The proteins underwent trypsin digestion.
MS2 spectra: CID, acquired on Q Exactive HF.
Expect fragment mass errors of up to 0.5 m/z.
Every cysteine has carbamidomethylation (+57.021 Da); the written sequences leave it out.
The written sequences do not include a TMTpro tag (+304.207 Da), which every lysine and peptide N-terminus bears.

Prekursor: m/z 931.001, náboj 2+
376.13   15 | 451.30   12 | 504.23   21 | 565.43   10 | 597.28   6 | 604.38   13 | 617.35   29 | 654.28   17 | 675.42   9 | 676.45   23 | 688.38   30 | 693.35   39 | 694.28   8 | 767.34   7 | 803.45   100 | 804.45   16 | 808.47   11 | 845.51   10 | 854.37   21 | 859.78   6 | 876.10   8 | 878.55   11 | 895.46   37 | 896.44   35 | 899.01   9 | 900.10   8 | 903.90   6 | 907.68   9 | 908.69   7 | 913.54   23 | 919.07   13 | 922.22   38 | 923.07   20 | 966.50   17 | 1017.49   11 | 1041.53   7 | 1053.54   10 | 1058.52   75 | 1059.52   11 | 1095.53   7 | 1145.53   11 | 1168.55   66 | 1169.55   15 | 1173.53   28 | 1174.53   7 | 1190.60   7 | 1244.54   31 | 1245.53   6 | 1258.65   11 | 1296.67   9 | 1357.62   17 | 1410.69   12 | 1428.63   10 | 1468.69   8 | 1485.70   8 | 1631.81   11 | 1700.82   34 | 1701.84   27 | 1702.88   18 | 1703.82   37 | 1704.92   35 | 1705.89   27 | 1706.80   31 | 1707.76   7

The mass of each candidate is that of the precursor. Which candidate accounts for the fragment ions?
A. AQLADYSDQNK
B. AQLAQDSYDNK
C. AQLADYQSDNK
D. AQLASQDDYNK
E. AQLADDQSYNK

Answer: A

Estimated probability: 99%
Assigned peaks: 451.30 [y1], 565.43 [y2], 693.35 [y3], 808.47 [y4], 895.46 [y5], 1058.52 [y6], 1173.53 [y7], 1244.54 [y8], 1357.62 [y9], 1485.70 [y10], 376.13 [b1], 504.23 [b2], 617.35 [b3], 688.38 [b4], 803.45 [b5], 966.50 [b6], 1053.54 [b7], 1168.55 [b8], 1296.67 [b9], 1410.69 [b10], 675.42 [y3-H2O], 676.45 [y3-NH3], 1041.53 [y6-NH3], 1468.69 [y10-NH3], 922.22 [p-H2O++], 694.28 [y3 isotope], 804.45 [b5 isotope], 1059.52 [y6 isotope], 1169.55 [b8 isotope], 1174.53 [y7 isotope], 1245.53 [y8 isotope]